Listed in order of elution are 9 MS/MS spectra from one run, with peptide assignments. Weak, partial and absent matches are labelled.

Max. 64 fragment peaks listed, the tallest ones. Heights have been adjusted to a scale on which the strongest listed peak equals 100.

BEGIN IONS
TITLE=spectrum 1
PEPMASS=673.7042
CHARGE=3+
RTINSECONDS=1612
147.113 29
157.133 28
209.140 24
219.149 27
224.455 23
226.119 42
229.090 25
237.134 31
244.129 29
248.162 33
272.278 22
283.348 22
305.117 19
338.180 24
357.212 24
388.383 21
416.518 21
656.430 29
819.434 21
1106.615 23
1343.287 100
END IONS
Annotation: 147.11 is y1, 248.16 is y2, 656.43 is y6, 1106.62 is y10, 244.13 is b2, 357.21 is b3, 226.12 is b2-H2O
Proposed peptide: DKLEAAANVSPEHPVVITK isolated at M+1 - 0.90
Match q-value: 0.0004
Measured neutral mass: 2018.091 Da (M+1 peak)
Order taken from the database: D1-K2, E4-V9, S10-H13, P14-I17

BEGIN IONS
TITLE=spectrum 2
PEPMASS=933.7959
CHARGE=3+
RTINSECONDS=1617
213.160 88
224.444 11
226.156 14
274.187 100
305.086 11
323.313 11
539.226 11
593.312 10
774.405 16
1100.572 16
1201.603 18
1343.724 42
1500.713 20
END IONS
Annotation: 274.19 is y2, 774.41 is y8, 1100.57 is y11, 1201.60 is y12, 1500.71 is y15, 213.16 is b2, 226.16 is internal PK
Proposed peptide: LVVGDSNSGDQPKPSDTPTQGTVGADVR isolated at M+2 - 0.55
Measured neutral mass: 2798.366 Da (M+2 peak)

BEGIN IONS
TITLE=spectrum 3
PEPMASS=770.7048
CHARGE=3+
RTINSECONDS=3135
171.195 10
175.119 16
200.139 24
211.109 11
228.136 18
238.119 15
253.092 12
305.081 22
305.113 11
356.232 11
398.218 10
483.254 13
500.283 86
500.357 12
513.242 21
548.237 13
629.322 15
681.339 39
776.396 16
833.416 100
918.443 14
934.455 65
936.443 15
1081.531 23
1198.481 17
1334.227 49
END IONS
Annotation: 175.12 is y1, 500.28 is y4, 629.32 is y5, 776.40 is y6, 833.42 is y7, 934.46 is y8, 1081.53 is y9, 398.22 is b3, 513.24 is b4, 681.34 is b6, 936.44 is b9, 483.25 is y4-NH3, 918.44 is b9-H2O, 253.09 is internal HD, 548.24 is internal PGTYE
Proposed peptide: FIHDPAPGTYEFTGFEPVER isolated at M+1 - 0.99
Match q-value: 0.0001
Measured neutral mass: 2309.093 Da (M+1 peak)
Order taken from the database: F1-H3, P5-A6, P7-T9, Y10-E11, P17-E19

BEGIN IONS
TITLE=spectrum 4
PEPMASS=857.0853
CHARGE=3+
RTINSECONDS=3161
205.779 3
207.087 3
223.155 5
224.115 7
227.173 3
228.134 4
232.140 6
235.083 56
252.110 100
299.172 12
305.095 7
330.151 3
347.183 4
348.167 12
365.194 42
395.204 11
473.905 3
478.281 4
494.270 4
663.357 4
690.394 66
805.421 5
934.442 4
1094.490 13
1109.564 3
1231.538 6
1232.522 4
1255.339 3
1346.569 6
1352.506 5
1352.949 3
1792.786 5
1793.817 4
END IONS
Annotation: 232.14 is y2, 395.20 is y3, 494.27 is y4, 690.39 is y6, 805.42 is y7, 1094.49 is y9, 1231.54 is y10, 1346.57 is y11, 1792.79 is y15, 252.11 is b2, 365.19 is b3, 478.28 is b4, 663.36 is b6, 1109.56 is b10, 235.08 is b2-NH3, 347.18 is b3-H2O, 348.17 is b3-NH3, 224.12 is a2, 227.17 is internal II, 228.13 is internal IN, 299.17 is internal INA
Proposed peptide: NHIINALGFELDHC[+57.0215]EDPVVYGR isolated at M+1 - 0.99
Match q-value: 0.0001
Measured neutral mass: 2568.234 Da (M+1 peak)
Order taken from the database: N1-H2, N5-A6, G8-E10, C14-E15, P17-V18, G21-R22

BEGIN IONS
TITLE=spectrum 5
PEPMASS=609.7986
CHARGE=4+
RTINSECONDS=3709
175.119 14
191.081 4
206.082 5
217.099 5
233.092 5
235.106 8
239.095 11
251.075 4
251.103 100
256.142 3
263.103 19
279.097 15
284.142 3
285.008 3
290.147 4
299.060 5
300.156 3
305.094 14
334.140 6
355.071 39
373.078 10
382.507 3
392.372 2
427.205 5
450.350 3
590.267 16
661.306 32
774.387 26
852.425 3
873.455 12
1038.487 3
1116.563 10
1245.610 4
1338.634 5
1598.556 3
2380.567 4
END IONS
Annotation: 175.12 is y1, 290.15 is y2, 427.21 is y3, 590.27 is y4, 661.31 is y5, 774.39 is y6, 873.46 is y7, 1116.56 is y10, 1245.61 is y11, 279.10 is b2, 251.10 is a2, 235.11 is internal AY, 263.10 is internal FD, 300.16 is internal DAL, 334.14 is internal FDA
Proposed peptide: DYFDALSQLHESGVVLAYHDR isolated at M+1 - 0.98
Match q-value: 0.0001
Measured neutral mass: 2435.165 Da (M+1 peak)
Order taken from the database: D1-Y2, F3-H10, S12-V14

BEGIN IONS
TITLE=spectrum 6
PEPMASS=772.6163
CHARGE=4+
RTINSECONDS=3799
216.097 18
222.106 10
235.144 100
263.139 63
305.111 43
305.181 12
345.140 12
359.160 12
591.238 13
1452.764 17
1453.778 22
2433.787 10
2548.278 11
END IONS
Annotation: 305.18 is y3, 216.10 is b2, 345.14 is b3, 591.24 is b5-H2O
Proposed peptide: SQETYLLGGAENVDSLRDWNEEFQSAK isolated at M+1 - 0.55
Measured neutral mass: 3086.436 Da (M+1 peak)

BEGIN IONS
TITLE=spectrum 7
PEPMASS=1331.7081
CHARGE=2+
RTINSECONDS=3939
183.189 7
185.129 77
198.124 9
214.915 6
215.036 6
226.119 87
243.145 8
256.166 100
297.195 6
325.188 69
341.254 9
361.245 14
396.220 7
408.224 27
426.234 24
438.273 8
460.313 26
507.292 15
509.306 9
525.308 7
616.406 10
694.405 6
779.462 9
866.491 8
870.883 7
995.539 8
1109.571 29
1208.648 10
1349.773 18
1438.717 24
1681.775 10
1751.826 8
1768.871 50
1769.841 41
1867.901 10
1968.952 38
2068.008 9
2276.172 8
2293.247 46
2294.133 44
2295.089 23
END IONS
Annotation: 361.25 is y3, 460.31 is y4, 616.41 is y6, 779.46 is y7, 866.49 is y8, 995.54 is y9, 1109.57 is y10, 1208.65 is y11, 1438.72 is y13, 1768.87 is y16, 1867.90 is y17, 1968.95 is y18, 2068.01 is y19, 2294.13 is y21, 185.13 is b2, 256.17 is b3, 694.41 is b7, 1751.83 is y16-NH3, 2276.17 is y21-H2O
Proposed peptide: AIALPQ[+0.9840]VTVSNETEVNESYGVVTLK - 0.75 or AIALPQVTVSNETEVNESYGVVTLK isolated at M+1 - 0.15
Measured neutral mass: 2661.402 Da

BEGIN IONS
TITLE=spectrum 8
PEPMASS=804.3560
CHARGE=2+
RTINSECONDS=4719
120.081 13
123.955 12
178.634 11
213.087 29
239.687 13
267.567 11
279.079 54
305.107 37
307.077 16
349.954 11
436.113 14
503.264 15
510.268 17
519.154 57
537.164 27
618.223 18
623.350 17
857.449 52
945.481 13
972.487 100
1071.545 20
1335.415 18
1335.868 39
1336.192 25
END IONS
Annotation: 510.27 is y4, 623.35 is y5, 857.45 is y7, 972.49 is y8, 1071.55 is y9, 307.08 is b2, 436.11 is b3, 537.16 is b4, 519.15 is b4-H2O, 618.22 is b5-H2O, 279.08 is a2, 120.08 is F immonium
Proposed peptide: C[+39.9949]YETVDSFITYAR - 0.75
Measured neutral mass: 1606.697 Da

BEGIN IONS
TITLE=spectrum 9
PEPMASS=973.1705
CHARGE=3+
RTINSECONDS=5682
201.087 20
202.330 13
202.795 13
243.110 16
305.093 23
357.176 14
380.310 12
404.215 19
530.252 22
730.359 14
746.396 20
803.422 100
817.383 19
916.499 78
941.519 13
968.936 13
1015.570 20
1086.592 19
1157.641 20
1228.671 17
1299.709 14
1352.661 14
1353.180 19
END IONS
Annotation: 404.22 is y4, 746.40 is y8, 803.42 is y9, 916.50 is y10, 1015.57 is y11, 1086.59 is y12, 1157.64 is y13, 1228.67 is y14, 1299.71 is y15, 201.09 is b2, 530.25 is b5, 730.36 is b7, 357.18 is internal ADAV
Proposed peptide: AETDLSLADAVAFAGNAAAAAVIGAATVAADK isolated at M+1 - 0.80 or AETDLSLADAVAFAGN[+0.9840]AAAAAVIGAATVAADK - 0.10
Measured neutral mass: 2916.490 Da (M+1 peak)

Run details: The sample under study is from Sordaria macrospora. Sample conditions: genotype: wild type; medium: SWG medium. Peptides were produced with trypsin as the protease. Note that the data were acquired on Q Exactive HF with HCD fragmentation.